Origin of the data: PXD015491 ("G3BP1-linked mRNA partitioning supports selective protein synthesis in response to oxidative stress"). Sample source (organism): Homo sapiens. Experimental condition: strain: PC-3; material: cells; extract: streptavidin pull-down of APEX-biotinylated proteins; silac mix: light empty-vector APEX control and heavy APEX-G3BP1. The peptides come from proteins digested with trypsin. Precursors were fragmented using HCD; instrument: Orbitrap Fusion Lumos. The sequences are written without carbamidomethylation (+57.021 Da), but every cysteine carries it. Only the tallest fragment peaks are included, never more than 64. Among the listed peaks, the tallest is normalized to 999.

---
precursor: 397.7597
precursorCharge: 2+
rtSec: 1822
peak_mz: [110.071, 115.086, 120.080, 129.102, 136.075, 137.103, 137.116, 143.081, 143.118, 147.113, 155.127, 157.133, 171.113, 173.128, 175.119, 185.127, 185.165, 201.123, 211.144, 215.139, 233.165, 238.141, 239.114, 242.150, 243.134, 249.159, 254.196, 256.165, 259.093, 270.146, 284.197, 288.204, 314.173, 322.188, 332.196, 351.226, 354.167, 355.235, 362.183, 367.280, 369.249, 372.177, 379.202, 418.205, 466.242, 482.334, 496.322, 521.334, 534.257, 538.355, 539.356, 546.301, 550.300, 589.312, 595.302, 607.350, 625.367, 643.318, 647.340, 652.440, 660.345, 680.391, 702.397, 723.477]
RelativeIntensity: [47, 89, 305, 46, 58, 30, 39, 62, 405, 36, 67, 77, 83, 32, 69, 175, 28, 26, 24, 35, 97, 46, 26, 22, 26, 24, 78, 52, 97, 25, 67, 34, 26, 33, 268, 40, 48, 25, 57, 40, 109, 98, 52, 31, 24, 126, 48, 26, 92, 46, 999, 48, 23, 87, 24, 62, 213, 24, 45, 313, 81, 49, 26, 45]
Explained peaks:
b6	539.356
y6	652.440
y1	185.127
y4	482.334
y3	369.249
a2	115.086
internal-IGL	284.197
b2	143.081
b3	256.165
y7	723.477
internal-AIGL	355.235
internal-AIG	242.150
Rank 1: AAIGLLAR[+10.0083] 99%
Error: -0.1 ppm | Share of listed intensity explained: 38% | Cleavages seen: 7 of 7 | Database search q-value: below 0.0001 | Source protein: Adenine phosphoribosyltransferase (APRT, P07741) | Protein's organism: Homo sapiens